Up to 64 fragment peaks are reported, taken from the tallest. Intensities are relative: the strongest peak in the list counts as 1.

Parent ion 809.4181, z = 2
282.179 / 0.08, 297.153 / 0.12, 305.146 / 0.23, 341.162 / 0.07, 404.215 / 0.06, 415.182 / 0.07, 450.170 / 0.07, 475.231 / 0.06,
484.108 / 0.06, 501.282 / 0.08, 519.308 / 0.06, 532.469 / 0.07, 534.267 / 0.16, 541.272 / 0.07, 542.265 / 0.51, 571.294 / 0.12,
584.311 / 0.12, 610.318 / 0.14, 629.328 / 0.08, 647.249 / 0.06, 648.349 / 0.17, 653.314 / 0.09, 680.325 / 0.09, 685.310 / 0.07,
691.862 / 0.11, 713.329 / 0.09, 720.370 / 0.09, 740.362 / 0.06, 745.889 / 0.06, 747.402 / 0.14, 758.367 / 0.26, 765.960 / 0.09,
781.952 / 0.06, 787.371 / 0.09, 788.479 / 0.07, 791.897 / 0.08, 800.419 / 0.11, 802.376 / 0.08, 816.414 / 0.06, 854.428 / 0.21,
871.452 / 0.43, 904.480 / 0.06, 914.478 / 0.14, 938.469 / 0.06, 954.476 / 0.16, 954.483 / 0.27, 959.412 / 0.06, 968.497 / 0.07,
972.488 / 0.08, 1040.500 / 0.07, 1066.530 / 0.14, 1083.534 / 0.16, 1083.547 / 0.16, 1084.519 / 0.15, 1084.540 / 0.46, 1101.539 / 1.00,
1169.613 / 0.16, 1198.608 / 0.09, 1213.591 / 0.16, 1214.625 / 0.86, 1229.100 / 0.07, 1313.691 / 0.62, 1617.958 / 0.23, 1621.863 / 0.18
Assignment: QASITQELTEIVSGAA
Estimated probability: 90%
Chemical formula: C68H116N18O27
Precursor mass error: -2.5 ppm
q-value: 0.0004
Protein match: ATP synthase gamma chain (atpG, P0ABA8)
Taxon: Escherichia coli
Peptide ends: one end was not made by the enzyme
Stretches of unproven order: Q1-Q6, S13-A16
Explained peaks: y4 305.146 | y5 404.215 | b6 629.328 | b7-H2O 740.362 | b7 758.367 | parent-H2O(2+) 800.419 | b8-NH3 854.428 | b8 871.452 | b9-H2O 954.483 | b9 972.488 | b10-H2O 1083.534 | b10-NH3 1084.519 | b10 1101.539 | b11 1214.625 | b12 1313.691

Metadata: Species listed for the study: Saccharomyces cerevisiae and Escherichia coli str. K-12 substr. W3110. Conditions of this sample: extract: newly synthesised protein eluate (amino acid-blocked streptavidin beads). Proteins were cut into peptides with trypsin. MS instrument: Bruker Daltonics timsTOF series.